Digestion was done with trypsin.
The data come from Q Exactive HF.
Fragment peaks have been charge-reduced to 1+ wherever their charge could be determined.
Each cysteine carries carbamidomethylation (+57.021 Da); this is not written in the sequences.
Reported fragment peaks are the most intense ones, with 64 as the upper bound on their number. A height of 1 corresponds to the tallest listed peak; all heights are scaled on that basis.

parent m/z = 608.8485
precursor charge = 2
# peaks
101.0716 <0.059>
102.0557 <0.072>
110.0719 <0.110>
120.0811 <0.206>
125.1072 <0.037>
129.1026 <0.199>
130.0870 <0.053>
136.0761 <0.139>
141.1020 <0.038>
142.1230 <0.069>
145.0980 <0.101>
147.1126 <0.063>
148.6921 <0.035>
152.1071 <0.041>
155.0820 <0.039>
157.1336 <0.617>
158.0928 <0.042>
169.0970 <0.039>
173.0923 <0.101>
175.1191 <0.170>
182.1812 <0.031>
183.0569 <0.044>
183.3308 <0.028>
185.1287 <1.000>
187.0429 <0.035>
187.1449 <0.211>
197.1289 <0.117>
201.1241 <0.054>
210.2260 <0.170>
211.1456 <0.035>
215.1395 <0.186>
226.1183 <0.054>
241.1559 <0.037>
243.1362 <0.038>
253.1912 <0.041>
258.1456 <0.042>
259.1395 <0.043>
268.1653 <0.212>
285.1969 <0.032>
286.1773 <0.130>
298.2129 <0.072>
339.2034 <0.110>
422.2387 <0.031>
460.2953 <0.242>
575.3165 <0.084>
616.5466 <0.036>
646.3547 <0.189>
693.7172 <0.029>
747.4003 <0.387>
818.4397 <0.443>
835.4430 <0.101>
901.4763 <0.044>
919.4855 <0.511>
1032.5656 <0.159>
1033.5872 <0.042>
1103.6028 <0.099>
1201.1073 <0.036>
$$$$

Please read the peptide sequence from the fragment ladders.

Converting the precursor at m/z 608.8485 (2+) to neutral mass gives 1215.682 Da.

y ladder from the C-terminus, baseline water + proton = 19.018:
y1 175.1191: +156.1013 = R
y(n) 575.3165: +400.1974 = residues left unassigned
y(n) 646.3547: +71.0382 = A
y(n) 747.4003: +101.0456 = T
y(n) 818.4397: +71.0394 = A
y(n) 919.4855: +101.0458 = T
y(n) 1032.5656: +113.0801 = L/I
y(n) 1103.6028: +71.0372 = A
Going from the last y ion to the whole peptide (MH+): 113.09 = L/I

From a start of one proton (1.007), the b ions read from the N-terminal end:
b2 185.1287: +184.1214 = a gap consistent with A + L/I
b3 298.2129: +113.0842 = L/I

These singly charged ions give only part of the sequence: LALTATA[400.1974 Da]R. Read L as L or I.

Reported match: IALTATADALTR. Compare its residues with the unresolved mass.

The gap of 400.1974 is DALT, calculated 400.196.
The peptide's calculated mass is 1215.682 Da.

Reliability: 99%
Fragment ions:
ion	m/z
internal TA-CO	145.0980
internal TA-H2O	155.0820
a2	157.1336
y1-NH3	158.0928
internal TA	173.0923
y1	175.1191
b2	185.1287
internal LT-CO	187.1449
internal LT-H2O	197.1289
internal LT	215.1395
y2-NH3	259.1395
internal ALT-H2O	268.1653
internal ALT	286.1773
b3	298.2129
y5	575.3165
y6	646.3547
y7	747.4003
y8	818.4397
y9-H2O	901.4763
y9	919.4855
y10	1032.5656
y11	1103.6028